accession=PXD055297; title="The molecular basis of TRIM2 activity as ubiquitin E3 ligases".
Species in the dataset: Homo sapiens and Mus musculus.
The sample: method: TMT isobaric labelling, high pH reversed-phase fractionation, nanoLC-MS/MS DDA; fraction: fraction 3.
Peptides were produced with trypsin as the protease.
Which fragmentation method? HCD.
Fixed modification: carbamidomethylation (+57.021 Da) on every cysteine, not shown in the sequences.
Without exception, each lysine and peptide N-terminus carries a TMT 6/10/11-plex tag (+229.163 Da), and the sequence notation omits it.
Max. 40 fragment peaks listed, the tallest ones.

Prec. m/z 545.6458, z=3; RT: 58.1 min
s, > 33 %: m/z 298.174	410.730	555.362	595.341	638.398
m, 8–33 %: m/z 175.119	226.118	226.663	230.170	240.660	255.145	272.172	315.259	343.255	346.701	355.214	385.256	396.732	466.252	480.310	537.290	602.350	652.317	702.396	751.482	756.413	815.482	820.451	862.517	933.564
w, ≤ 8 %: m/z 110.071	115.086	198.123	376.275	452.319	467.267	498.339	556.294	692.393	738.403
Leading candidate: LHDPQLM[+15.9949]GIIPR
Reliability: 0.99
Monoisotopic mass: 1633.9177 Da
Matched intensity: 78%
Bond coverage: 11 of 11
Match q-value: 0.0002
Residues whose order the peaks leave open: none
Assignments: 175.119: y1 | 272.172: y2 | 385.256: y3 | 498.339: y4 | 555.362: y5 | 702.396: y6 | 815.482: y7 | 343.255: b1 | 480.310: b2 | 240.660: b2^2 | 595.341: b3 | 298.174: b3^2 | 692.393: b4 | 346.701: b4^2 | 820.451: b5 | 410.730: b5^2 | 467.267: b6^2 | 255.145: y2-NH3 | 638.398: y6-CH4SO | 751.482: y7-CH4SO | 315.259: a1 | 452.319: a2 | 198.123: int PQ-CO | 226.118: int PQ | 110.071: imm(H) | 230.170: cleaved tag
Probable co-eluting peptide: YYVTIIDAPGHR (3+), giving 466.252: y4 | 537.290: y5 | 556.294: b2 | 652.317: y6 | 756.413: b4